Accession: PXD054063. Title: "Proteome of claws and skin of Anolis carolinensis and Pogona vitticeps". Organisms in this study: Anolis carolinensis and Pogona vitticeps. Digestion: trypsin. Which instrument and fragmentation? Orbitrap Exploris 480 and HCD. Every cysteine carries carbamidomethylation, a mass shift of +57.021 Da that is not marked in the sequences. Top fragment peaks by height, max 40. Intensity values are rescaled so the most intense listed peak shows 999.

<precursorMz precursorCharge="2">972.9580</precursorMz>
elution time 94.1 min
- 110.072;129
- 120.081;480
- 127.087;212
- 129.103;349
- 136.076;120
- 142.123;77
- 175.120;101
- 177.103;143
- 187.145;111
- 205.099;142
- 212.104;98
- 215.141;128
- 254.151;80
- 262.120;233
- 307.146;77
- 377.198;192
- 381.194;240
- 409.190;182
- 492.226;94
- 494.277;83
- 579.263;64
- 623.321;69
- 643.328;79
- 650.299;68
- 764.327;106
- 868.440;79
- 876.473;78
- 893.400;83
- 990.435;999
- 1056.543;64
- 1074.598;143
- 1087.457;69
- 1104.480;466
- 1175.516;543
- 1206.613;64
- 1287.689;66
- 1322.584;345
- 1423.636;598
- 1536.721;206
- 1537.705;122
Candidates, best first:
1) GFGFITFANPENASDAMR (confident, 99%)
Molecular formula: C86H125N23O27S; Calculated mass: 1943.8836 Da; Error: +9.2 ppm; Matched intensity: 73%; Bonds covered: 13 of 17; Protein's organism: Pogona vitticeps; Precursor neutral mass: 1943.901 Da; Order taken from the database: G1-F2, P10-N12, A16-M17
Matched peaks: y9 990.435; y13 1423.636; y11 1175.516; Imm-F 120.081; y10 1104.480; y12 1322.584; a4 381.194; b3 262.120; y14 1536.721; y3 377.198; b4 409.190; a2 177.103; b2 205.099; int(IT) 215.141; int(IT-CO) 187.145; y1 175.120; int(NP) 212.104; y4 492.226; b6 623.321; y10-NH3 1087.457; y6 650.299; y5 579.263